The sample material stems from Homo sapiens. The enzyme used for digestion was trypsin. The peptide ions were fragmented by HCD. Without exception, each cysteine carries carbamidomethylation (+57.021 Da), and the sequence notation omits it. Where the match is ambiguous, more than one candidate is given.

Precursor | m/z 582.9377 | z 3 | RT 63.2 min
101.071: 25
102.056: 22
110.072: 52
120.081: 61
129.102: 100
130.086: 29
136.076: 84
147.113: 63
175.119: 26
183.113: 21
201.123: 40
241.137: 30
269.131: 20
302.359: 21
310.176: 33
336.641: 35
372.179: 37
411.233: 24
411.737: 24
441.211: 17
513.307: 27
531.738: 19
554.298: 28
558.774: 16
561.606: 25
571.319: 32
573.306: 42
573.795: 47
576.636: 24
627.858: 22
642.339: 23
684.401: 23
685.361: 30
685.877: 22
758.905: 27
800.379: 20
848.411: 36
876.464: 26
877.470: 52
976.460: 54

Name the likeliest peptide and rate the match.
M[Oxidation]SGKHDVGAYMLMYK (confidence 0.99)

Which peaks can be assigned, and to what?
110.072 is immonium H | 129.102 is y1-H2O | 130.086 is y1-NH3 | 136.076 is immonium Y | 147.113 is y1 | 310.176 is y2 | 336.641 is b6++ | 441.211 is y3 | 531.738 is b10++ | 554.298 is y4 | 561.606 is precursor-CH4SO+++ | 800.379 is y14++ | 848.411 is y6 | 976.460 is y8

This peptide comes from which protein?
DNA-dependent protein kinase catalytic subunit (PRKDC, P78527), residues 3846 to 3860.

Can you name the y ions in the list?
y1, y2, y3, y4, y6, y8 and y14.

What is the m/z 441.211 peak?
Peak m/z 441.211 -> y3: the last 3 residues (MYK), charge 1+.

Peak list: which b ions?
b6 and b10.